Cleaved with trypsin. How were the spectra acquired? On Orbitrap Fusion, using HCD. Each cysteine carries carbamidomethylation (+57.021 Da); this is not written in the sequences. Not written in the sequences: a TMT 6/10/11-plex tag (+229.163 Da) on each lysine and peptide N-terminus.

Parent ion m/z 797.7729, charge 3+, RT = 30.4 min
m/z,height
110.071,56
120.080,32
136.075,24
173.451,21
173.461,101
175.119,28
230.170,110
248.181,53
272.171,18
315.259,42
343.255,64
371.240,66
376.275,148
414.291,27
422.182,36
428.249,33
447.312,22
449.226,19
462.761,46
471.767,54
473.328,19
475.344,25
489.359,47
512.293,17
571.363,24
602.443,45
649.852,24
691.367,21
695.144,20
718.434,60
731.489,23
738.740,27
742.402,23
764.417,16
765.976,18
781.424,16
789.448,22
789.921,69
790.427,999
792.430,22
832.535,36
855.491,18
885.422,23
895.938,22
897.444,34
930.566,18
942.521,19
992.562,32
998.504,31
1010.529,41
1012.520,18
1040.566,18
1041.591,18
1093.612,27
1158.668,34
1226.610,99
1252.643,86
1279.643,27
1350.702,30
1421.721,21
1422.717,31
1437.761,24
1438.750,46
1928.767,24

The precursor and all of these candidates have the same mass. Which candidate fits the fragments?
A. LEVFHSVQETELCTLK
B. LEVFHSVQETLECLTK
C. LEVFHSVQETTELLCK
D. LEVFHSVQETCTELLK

Select D (LEVFHSVQETCTELLK).

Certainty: 99%
Annotation:
- 110.07: immonium H
- 120.08: immonium F
- 230.17: whole tag
- 315.26: a_1
- 343.26: b_1
- 376.28: y_1
- 428.25: b_5++
- 462.76: b_6-H2O++
- 471.77: b_6++
- 489.36: y_2
- 512.29: b_7-H2O++
- 571.36: b_3
- 602.44: y_3
- 649.85: b_9++
- 691.37: b_10-H2O++
- 718.43: b_4
- 731.49: y_4
- 832.54: y_5
- 855.49: b_5
- 942.52: b_6
- 992.56: y_6
- 1041.59: b_7
- 1093.61: y_7
- 1350.70: y_9